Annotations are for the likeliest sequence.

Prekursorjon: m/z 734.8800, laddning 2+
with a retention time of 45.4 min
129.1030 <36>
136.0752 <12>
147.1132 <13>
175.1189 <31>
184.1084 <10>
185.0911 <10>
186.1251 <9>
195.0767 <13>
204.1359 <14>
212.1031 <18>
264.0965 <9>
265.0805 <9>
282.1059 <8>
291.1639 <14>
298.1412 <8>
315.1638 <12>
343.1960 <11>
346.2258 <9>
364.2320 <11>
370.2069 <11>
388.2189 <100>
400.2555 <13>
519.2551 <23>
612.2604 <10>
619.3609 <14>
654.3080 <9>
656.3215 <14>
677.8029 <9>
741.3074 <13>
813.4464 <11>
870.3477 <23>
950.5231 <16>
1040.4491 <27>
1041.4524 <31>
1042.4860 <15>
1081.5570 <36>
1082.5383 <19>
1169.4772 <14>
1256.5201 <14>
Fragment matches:
- y1 +K, 147.1132
- y2 +G, 204.1359
- y3 +S, 291.1639
- y4 +P, 388.2189
- y5 +M, 519.2551
- y6 +H, 656.3215
- b2 +KG, 186.1251
- b3 +E, 315.1638
- b8, 813.4464
- b9 +H, 950.5231
- b10 +M, 1081.5570
- y1-H2O, 129.1030
- y4-H2O, 370.2069
- b3-NH3, 298.1412
- int. PS, 185.0911
Putative peptide: KGEITGQVHMPSGK [confident]
PTMs: none | Explained intensity: 48% | Backbone bonds with an ion: 8 of 13 | Measured neutral mass: 1467.745 Da | Order not fixed by the main ion series: K1-G2, I4-V8

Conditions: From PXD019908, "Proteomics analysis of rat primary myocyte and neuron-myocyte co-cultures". The sample originates from Rattus norvegicus. Conditions of this sample: material: neonatal cardiomyocyte and sympathetic neuron co-culture cells; treatment: co-culture with sympathetic stellate neurons. Peptides were generated by digestion with trypsin. Spectrometer: Q Exactive.